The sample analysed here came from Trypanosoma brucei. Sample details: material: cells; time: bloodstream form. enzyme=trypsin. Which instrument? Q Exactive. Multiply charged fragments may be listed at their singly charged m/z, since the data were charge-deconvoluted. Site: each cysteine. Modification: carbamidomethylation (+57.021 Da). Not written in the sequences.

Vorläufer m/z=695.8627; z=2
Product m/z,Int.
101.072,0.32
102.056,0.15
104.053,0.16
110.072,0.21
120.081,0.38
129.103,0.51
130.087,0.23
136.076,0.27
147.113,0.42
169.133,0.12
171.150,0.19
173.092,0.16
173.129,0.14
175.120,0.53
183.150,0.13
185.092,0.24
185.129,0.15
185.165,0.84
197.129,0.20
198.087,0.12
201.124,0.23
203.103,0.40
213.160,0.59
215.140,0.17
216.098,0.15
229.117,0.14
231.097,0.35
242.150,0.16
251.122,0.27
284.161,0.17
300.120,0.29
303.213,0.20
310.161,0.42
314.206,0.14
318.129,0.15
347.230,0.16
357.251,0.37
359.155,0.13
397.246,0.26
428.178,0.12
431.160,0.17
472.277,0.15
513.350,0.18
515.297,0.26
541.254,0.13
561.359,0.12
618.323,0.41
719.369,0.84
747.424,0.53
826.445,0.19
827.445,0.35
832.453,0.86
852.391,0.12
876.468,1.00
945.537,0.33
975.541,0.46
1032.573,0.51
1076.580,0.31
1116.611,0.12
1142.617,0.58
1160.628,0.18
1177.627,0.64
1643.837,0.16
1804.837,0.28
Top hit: TEQSLLTSQLDR (0.99)
Modified residues: none
Elemental formula: C57H99N17O23
Monoisotopic mass: 1389.7100 Da
Intensity explained: 31%
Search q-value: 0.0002
From protein: Kinesin, putative (Tb07.2F2.620, Q57VI2)
Location: 838-849
Fragment matches: y7 at 832.453, y6 at 719.369, y10-H2O at 1142.617, y1 at 175.120, y9 at 1032.573, y5 at 618.323, a2 at 203.103, b2 at 231.097, y8 at 945.537, immonium Q at 101.072, y10 at 1160.628, immonium E at 102.056, internal-SLL at 314.206, b3 at 359.155, b5-H2O at 541.254, b4-H2O at 428.178